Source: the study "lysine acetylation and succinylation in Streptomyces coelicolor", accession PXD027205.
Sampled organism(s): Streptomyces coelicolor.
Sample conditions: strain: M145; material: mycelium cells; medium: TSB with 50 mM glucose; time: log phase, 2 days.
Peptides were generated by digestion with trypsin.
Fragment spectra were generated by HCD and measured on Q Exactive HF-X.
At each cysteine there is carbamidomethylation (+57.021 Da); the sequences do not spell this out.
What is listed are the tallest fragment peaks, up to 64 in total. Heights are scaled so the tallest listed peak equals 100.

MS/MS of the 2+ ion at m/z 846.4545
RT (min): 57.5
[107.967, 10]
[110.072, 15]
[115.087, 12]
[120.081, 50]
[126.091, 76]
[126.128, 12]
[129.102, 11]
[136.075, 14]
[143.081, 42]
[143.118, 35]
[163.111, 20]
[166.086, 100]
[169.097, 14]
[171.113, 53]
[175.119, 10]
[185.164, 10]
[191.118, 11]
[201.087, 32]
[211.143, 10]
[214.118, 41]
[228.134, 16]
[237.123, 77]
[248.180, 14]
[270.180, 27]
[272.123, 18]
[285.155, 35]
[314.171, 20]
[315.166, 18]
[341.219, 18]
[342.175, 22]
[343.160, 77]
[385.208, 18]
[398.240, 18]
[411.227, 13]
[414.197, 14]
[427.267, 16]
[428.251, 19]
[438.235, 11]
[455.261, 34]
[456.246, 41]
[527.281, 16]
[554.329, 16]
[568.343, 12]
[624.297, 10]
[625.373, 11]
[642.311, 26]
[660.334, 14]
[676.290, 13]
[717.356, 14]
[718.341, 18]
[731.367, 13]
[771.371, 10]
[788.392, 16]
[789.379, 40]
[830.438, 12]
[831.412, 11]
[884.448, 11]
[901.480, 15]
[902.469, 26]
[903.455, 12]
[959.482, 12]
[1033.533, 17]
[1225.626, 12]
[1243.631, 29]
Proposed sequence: AAAEIADFLGGK[Acetyl]GLVAF (near certain, 99%)
Modified residues: acetylation on K12 | Calculated mass: 1690.8930 Da | Error: +0.8 ppm | Explained intensity: 72% | Bonds covered: 12 of 16 | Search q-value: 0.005 | Protein match: Pyruvate kinase (pyk2, Q9L299) | Species: Streptomyces coelicolor | Order not shown by the fragments: G11-G13, L14-V15
Matched peaks: a2 115.09, immonium F 120.08, immonium K(ac)-17 126.09, b2 143.08, immonium K(ac) 143.12, y1 166.09, internal LG 171.11, internal AE 201.09, b3 214.12, internal GK[Acetyl] 228.13, y2 237.12, internal GLV 270.18, internal AAE 272.12, internal GGK[Acetyl] 285.16, internal AEI 314.17, a4 315.17, internal K[Acetyl]GL 341.22, internal GGK[Acetyl]G 342.18, b4 343.16, internal AAEI 385.21, internal LGGK[Acetyl] 398.24, a5 428.25, b5-18 438.24, b5 456.25, b6 527.28, b7-18 624.30, b7 642.31, b8-18 771.37, b8 789.38, b9-18 884.45, b9 902.47, b10 959.48, b13-18 1225.63, b13 1243.63